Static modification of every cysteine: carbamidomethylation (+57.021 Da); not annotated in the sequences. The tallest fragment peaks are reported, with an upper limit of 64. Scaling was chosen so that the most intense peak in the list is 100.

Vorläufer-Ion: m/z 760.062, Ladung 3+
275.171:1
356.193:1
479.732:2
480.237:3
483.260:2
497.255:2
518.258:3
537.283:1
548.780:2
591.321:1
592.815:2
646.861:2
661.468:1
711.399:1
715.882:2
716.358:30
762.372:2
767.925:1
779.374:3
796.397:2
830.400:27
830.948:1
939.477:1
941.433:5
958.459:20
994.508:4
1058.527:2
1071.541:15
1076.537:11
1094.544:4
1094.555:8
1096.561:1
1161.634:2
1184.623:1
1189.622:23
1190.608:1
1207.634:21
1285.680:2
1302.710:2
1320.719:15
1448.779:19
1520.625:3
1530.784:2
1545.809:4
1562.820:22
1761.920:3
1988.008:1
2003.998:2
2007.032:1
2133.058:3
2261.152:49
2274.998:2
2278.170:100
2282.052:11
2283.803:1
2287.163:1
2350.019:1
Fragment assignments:
275.17: y2
518.26: y4
716.36: y6
830.40: y7
958.46: y8
479.73: y8^2
1071.54: y9
1184.62: y10
592.82: y10^2
1285.68: y11
779.37: b7
497.26: b8^2
1094.54: b9
1207.63: b10
1320.72: b11
1448.78: b12
1562.82: b13
2004.00: b17
941.43: y8-NH3
2133.06: y18-NH3
1076.54: b9-H2O
1189.62: b10-H2O
1190.61: b10-NH3
1302.71: b11-H2O
715.88: b12-H2O^2
1545.81: b13-NH3
2278.17: precursor
356.19: int IQN
Peptide matches:
1. QHVIDGEK[+86.0368]TIIQNPTDQQK 0.90
Formula: C97H160N28O35
Theoretical neutral mass: 2277.1601 Da
Bond coverage: 9 of 18
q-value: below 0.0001
Protein match: Proliferation-associated protein 2G4 (Pa2g4, P50580)
Location: 192-210
Measured neutral mass: 2277.164 Da
Stretches of unproven order: Q1-E7, P14-T15, D16-Q17, Q18-K19

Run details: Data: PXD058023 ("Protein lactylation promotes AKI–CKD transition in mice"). Species of origin: Mus musculus. Sample conditions: material: kidney. Digestion was done with trypsin. Data were collected on timsTOF Pro. Fragment m/z values are singly charged equivalents where a charge could be assigned, and as recorded otherwise.